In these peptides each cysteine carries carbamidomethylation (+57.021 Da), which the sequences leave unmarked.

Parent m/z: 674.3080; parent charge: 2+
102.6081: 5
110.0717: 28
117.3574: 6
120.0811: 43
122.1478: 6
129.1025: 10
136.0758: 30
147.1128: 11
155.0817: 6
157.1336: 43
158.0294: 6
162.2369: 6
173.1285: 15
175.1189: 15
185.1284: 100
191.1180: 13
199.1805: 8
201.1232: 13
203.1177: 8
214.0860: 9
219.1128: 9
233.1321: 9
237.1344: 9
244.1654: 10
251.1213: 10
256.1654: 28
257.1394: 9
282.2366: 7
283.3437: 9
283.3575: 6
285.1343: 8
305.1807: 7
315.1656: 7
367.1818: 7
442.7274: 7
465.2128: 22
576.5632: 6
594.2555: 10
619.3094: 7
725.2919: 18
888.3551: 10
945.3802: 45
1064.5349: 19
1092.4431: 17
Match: IAAFGYMECSAK - 99%
Chemical formula: C59H90N14O18S2
Calculated mass: 1346.5999 Da
Bonds covered: 9 of 11
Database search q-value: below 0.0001
Taxon: Dicentrarchus labrax
Observed mass: 1346.601 Da
Order taken from the database: I1-A2, S10-A11
Labelled peaks:
147.1128  y(1) +K
305.1807  y(3) +SA
465.2128  y(4) +C
594.2555  y(5) +E
725.2919  y(6) +M
888.3551  y(7) +Y
945.3802  y(8) +G
1092.4431  y(9) +F
185.1284  b(2) +IA
256.1654  b(3) +A
129.1025  y(1)-H2O
201.1232  y(2)-NH3
157.1336  a(2)
191.1180  AF-CO internal
219.1128  AF internal
120.0811  immonium F
136.0758  immonium Y

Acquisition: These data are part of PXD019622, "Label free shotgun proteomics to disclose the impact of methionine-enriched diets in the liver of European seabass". Origin (species): Dicentrarchus labrax. The sample: material: liver; time: 85 days of feeding. Proteins were cut into peptides with trypsin. Acquired on Q Exactive.